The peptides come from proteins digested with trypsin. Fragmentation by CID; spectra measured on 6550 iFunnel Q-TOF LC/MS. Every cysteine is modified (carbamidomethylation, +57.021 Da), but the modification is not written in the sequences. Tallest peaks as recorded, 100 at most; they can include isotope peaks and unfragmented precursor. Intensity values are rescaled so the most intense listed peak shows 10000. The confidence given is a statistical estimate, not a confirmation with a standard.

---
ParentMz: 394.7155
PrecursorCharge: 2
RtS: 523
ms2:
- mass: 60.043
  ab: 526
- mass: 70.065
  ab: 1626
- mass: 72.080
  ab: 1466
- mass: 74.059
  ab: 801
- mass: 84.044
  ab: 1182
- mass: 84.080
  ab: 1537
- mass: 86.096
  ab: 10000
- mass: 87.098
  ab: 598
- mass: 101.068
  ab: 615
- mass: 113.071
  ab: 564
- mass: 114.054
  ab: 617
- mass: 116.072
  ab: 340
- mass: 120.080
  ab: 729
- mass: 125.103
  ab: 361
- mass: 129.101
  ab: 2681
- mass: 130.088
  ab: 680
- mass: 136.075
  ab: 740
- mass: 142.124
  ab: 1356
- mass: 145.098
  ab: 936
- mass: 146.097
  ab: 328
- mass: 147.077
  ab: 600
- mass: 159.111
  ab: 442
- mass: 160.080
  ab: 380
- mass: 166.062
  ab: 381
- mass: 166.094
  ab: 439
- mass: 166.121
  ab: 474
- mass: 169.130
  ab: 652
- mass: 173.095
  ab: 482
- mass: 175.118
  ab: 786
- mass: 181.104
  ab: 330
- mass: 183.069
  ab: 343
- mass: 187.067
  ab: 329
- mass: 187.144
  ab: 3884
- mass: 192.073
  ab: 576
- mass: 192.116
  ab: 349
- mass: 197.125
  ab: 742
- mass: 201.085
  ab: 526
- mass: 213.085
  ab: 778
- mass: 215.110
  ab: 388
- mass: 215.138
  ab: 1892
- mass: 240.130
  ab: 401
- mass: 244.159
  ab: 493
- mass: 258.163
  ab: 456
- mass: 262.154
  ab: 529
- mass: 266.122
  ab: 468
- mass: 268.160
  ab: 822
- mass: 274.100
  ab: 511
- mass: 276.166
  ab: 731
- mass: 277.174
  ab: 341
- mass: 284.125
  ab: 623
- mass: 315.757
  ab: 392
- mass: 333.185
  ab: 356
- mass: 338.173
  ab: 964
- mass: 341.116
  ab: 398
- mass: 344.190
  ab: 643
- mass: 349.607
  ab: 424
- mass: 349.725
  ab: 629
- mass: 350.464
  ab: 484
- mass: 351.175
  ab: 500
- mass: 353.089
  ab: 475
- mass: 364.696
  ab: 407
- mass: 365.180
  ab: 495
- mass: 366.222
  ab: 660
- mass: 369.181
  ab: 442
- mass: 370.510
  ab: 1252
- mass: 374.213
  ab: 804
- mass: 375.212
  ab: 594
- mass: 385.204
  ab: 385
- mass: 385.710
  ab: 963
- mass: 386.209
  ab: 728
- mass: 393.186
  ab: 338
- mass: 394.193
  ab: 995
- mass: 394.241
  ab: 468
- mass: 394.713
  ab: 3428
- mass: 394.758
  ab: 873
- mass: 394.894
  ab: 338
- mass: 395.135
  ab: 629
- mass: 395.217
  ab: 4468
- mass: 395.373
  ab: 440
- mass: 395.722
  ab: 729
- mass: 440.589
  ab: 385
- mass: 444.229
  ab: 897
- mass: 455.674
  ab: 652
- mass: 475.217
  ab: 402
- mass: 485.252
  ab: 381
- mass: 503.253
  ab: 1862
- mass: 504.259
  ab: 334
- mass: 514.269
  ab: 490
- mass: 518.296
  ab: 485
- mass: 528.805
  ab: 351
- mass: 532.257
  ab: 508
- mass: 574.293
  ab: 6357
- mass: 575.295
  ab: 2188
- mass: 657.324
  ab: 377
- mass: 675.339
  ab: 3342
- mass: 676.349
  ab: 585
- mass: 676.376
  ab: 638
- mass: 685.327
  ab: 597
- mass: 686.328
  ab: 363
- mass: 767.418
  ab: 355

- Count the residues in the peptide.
  Peptide length = 7 residues.

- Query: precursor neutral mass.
  Result 787.416 Da; calc: (m/z − 1.00728) × 2.

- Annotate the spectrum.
  175.118 y(1) +R, 374.213 y(3) +QA, 503.253 y(4) +E, 574.293 y(5) +A, 675.339 y(6) +T, 338.173 y(6)++, 215.138 b(2) +LT, 657.324 y(6)-H2O, 197.125 b(2)-H2O, 268.160 b(3)-H2O, 187.144 a(2), 385.710 precursor-H2O++, 394.713 precursor++, 201.085 internal AE, 74.059 imm. T, 84.044 imm. E-H2O, 86.096 imm. L/I, 87.098 imm. L/I M+1, 386.209 precursor-H2O++ M+1, 504.259 y(4) M+1, 575.295 y(5) M+1

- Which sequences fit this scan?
  LTAEQAR 95%

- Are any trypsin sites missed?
  Missed sites: 0.

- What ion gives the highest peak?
  m/z: 86.096 | Ion: imm. L/I | Description: the immonium ion of leucine or isoleucine